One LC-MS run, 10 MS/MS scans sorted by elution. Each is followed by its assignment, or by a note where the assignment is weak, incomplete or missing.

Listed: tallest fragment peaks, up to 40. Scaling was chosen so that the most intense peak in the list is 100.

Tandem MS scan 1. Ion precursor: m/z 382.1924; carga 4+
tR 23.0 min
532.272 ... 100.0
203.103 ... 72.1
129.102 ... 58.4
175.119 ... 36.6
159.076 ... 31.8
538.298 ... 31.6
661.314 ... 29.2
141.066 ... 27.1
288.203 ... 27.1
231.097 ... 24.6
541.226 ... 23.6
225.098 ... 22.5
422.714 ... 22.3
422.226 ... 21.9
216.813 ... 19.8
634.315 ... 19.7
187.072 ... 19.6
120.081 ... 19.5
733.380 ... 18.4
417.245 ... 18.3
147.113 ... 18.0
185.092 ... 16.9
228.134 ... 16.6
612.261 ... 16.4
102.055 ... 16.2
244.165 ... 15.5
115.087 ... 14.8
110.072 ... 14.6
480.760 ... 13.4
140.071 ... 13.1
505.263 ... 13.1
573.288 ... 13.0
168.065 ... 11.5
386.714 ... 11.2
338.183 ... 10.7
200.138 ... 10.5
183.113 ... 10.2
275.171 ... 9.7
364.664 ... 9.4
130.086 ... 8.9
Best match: EGEKD(-h2o)AAAAKEEAPK (50%) or EGE(-h2o)KDAAAAKEEAPK (30%) or E(-h2o)GEKDAAAAKEEAPK (5%)
From protein: Brain acid soluble protein 1 (BASP1, P80723)
Peak annotations, taking the likeliest candidate: 102.055 a1, 129.102 y1-H2O, 130.086 y1-NH3, 147.113 y1, 159.076 a2, 187.072 b2, 244.165 y2, 386.714 y7²⁺, 541.226 b5, 573.288 y5, 612.261 b6

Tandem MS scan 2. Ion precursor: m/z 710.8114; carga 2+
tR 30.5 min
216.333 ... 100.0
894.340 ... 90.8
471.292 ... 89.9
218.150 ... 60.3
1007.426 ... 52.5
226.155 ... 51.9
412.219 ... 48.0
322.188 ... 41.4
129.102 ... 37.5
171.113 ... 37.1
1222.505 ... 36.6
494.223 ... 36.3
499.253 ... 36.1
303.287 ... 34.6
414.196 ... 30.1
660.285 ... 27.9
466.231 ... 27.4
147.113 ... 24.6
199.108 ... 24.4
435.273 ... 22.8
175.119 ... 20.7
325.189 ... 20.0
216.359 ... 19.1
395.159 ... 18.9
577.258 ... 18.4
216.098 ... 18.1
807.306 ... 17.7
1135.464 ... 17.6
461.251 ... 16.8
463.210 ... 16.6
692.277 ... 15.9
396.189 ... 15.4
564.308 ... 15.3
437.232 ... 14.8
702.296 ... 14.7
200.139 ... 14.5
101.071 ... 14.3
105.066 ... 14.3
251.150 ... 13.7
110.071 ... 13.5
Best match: TPSQLSDN(deam)NC(cam)RQ (85%) or TPSQLSDNN(deam)C(cam)RQ (10%)
Modifications: deamidation on N8 and carbamidomethylation on C10
Precursor error: +2.4 ppm
Bond coverage: 9 of 11
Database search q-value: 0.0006
From protein: Vacuolar protein sorting-associated protein 26B (VPS26B, Q4G0F5)
Peak annotations, taking the likeliest candidate: 101.071 immonium Q, 171.113 a2, 199.108 b2, 396.189 b4-H2O, 414.196 b4, 463.210 y3, 577.258 y4, 660.285 y11²⁺, 692.277 y5, 702.296 precursor-NH3²⁺, 807.306 y6, 894.340 y7, 1007.426 y8, 1135.464 y9, 1222.505 y10

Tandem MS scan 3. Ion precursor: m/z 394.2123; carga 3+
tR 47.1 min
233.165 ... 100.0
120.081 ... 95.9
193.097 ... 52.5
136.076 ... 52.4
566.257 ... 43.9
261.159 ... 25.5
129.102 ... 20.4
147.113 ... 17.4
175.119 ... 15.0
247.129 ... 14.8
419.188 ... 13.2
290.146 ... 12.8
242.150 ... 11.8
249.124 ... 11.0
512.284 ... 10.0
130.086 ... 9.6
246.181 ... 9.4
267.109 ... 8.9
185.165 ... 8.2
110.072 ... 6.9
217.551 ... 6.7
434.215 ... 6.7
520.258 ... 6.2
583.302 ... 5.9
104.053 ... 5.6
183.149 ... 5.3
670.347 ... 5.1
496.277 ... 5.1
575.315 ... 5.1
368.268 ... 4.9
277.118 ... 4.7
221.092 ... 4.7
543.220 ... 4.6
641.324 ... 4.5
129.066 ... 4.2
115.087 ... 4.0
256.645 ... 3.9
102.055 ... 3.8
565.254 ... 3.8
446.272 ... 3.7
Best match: N(deam)GKPISSSYVK (90%)
Modifications: deamidation on N1
Precursor error: +1.3 ppm
Bond coverage: 4 of 10
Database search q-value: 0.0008
From protein: ATP-dependent 6-phosphofructokinase, liver type (PFKL, P17858)
Peak annotations: 129.102 y1-H2O, 130.086 y1-NH3, 136.076 immonium Y, 147.113 y1, 246.181 y2, 496.277 y4, 670.347 y6

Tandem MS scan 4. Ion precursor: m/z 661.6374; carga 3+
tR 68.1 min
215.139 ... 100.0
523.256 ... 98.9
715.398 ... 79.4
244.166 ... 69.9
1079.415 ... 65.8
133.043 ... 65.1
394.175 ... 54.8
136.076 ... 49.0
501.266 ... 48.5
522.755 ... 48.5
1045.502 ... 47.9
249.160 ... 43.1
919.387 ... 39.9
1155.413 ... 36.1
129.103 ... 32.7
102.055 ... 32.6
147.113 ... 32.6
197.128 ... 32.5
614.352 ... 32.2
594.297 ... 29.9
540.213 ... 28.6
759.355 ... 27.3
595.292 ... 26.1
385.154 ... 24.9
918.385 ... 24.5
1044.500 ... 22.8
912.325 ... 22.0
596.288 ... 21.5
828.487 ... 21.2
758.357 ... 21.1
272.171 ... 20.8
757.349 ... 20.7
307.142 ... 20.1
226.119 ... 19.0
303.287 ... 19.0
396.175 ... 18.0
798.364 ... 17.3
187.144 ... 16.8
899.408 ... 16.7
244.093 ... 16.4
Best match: SNHEEEGENEITIGAEPK (90%)
Modifications: none
Precursor error: +2.0 ppm
Bond coverage: 8 of 17
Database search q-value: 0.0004
From protein: Amphiphysin (AMPH, P49418)
Peptide ends: one end was not made by the enzyme
Peak annotations: 102.055 immonium E, 129.103 y1-H2O, 147.113 y1, 244.166 y2, 501.266 y5, 614.352 y6, 715.398 y7, 758.357 y14²⁺, 828.487 y8, 912.325 b8, 1155.413 b10

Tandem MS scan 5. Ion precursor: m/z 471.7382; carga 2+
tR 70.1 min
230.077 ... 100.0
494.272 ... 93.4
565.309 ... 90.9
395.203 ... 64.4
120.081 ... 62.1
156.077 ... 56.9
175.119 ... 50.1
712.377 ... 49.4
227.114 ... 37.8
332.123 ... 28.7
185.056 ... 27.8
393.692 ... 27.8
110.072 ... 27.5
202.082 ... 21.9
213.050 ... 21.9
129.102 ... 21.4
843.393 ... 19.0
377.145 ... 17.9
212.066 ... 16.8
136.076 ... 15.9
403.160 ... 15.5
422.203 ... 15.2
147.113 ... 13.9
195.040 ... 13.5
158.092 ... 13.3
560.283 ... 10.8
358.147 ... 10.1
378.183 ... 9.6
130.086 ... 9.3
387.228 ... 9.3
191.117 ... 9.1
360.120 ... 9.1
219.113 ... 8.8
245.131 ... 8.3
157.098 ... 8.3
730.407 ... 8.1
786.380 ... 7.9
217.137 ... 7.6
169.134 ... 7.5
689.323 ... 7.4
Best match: VGPEFHEK (99%)
Modifications: none
Precursor error: +1.2 ppm
Bond coverage: 5 of 7
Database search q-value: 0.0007
From protein: Plectin (PLEC, Q15149)
Peptide ends: one end was not made by the enzyme
Peak annotations: 110.072 immonium H, 120.081 immonium F, 129.102 a2, 130.086 y1-NH3, 147.113 y1, 157.098 b2, 393.692 y6²⁺, 395.203 y3-H2O, 422.203 y7²⁺, 560.283 y4, 689.323 y5, 786.380 y6, 843.393 y7

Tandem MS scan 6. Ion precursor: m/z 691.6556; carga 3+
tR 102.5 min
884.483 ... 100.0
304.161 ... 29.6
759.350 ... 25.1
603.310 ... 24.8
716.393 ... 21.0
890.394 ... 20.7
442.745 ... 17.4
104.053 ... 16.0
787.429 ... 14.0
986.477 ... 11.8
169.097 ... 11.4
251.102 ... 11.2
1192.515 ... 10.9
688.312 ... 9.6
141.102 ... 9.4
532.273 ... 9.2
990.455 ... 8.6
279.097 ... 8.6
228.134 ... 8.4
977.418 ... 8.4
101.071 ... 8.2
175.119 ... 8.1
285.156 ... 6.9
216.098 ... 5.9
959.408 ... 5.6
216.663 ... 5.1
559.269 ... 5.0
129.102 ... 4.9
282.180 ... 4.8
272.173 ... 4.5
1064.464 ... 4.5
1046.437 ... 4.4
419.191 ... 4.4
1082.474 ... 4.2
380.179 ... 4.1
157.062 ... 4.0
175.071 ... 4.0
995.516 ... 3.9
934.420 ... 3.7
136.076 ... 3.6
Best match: WYSPRDYIEEEVIDEK at M+2 (60%)
Peak annotations: 129.102 y1-H2O, 136.076 immonium Y, 934.420 y15-NH3²⁺, 990.455 y8, 1064.464 b8-NH3

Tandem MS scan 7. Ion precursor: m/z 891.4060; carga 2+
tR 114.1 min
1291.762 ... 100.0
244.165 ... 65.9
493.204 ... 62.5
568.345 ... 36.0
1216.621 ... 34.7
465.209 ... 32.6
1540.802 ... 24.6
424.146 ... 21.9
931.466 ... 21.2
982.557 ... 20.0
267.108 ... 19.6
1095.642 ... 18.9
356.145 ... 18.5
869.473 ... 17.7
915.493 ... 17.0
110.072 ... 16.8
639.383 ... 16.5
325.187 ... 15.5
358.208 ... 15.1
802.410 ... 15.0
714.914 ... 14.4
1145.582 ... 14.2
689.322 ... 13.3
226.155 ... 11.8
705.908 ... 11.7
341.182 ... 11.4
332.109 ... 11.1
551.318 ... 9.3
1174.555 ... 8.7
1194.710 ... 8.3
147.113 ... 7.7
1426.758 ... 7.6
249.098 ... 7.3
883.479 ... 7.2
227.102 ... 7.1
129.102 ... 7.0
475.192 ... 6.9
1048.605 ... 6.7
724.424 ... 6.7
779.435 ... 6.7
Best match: TDDYLDQPCLETVNR (60%) or KSPGGAGGGASGDGGFYDPK (10%)
Peak annotations, taking the likeliest candidate: 332.109 b3, 931.466 y8, 1174.555 y10

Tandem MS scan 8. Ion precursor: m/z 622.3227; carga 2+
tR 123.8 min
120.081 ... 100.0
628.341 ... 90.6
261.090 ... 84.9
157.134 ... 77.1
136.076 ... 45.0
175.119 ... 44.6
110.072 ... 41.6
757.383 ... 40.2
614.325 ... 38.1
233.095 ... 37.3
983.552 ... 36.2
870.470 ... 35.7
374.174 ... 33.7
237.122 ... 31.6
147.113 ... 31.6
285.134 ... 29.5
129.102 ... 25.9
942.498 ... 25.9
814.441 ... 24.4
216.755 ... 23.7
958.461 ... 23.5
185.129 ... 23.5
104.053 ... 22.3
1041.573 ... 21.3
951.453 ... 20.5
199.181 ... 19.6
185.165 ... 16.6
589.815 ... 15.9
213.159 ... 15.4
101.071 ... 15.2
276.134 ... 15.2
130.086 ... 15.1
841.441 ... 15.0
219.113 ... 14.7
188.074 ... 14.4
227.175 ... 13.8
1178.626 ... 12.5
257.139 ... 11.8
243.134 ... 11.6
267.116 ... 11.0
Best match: MELLEPLNER (99%)
Modifications: none
Precursor error: +2.4 ppm
Bond coverage: 5 of 9
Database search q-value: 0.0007
From protein: Spectrin beta chain, non-erythrocytic 1 (SPTBN1, Q01082)
Peptide ends: one end was not made by the enzyme
Peak annotations: 104.053 immonium M, 175.119 y1, 233.095 a2, 261.090 b2, 374.174 b3, 628.341 y5, 757.383 y6, 870.470 y7, 983.552 y8

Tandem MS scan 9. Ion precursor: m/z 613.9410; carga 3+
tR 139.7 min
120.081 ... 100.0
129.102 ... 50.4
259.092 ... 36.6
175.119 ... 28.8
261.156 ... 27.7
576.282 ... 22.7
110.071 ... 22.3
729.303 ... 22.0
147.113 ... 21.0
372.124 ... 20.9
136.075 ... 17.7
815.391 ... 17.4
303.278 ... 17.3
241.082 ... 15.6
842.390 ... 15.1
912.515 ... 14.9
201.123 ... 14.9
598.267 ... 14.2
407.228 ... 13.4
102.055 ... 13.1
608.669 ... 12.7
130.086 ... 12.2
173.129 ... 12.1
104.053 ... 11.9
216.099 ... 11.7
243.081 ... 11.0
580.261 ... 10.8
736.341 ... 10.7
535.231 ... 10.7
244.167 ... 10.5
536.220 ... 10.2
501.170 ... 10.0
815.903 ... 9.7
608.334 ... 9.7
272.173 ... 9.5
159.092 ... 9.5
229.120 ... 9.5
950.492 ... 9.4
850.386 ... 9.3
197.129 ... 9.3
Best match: MHESLMLFDSIC(cam)N(deam)NK (85%) or MHESLMLFDSIC(cam)NN(deam)K (5%)
Modifications: carbamidomethylation on C12 and deamidation on N13
Precursor error: +0.6 ppm
Bond coverage: 7 of 14
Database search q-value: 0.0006
From protein: Guanine nucleotide-binding protein G(o) subunit alpha (GNAO1, P09471)
Peak annotations, taking the likeliest candidate: 102.055 immonium E, 104.053 immonium M, 110.071 immonium H, 120.081 immonium F, 129.102 y1-H2O, 130.086 y1-NH3, 147.113 y1, 261.156 y2, 536.220 y4, 580.261 b5-H2O, 598.267 b5, 729.303 b6, 736.341 y6, 842.390 b7

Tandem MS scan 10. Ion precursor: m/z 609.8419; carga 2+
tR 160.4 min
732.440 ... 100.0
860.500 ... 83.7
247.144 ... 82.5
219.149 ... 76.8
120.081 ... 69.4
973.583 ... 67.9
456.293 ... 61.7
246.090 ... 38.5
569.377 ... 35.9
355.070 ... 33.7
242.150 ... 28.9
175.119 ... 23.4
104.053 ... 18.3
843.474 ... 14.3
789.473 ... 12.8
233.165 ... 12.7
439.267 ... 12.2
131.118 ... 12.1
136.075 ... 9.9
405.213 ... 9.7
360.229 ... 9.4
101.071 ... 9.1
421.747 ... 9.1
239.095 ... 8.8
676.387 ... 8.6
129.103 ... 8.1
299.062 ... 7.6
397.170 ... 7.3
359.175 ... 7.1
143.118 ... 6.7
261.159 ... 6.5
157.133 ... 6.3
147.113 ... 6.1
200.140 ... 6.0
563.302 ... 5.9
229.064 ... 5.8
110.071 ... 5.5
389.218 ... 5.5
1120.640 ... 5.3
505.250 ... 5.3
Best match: MNIALLSDLTK (99%)
Modifications: none
Precursor error: +0.2 ppm
Bond coverage: 6 of 10
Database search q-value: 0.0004
From protein: Thioredoxin-dependent peroxide reductase, mitochondrial (PRDX3, P30048)
Peptide ends: one end was not made by the enzyme
Peak annotations: 104.053 immonium M, 129.103 y1-H2O, 147.113 y1, 229.064 b2-NH3, 246.090 b2, 359.175 b3, 421.747 y8-H2O²⁺, 563.302 y5, 676.387 y6, 789.473 y7, 843.474 y8-NH3, 860.500 y8, 973.583 y9

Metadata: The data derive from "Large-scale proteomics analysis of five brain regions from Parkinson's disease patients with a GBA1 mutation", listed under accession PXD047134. Taxon: Homo sapiens. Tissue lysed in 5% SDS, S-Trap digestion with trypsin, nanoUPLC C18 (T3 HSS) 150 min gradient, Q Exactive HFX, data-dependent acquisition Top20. Recorded for this sample: material: brain tissue; clinical group: control. Proteins were subjected to digestion with trypsin. Fragmentation type: HCD.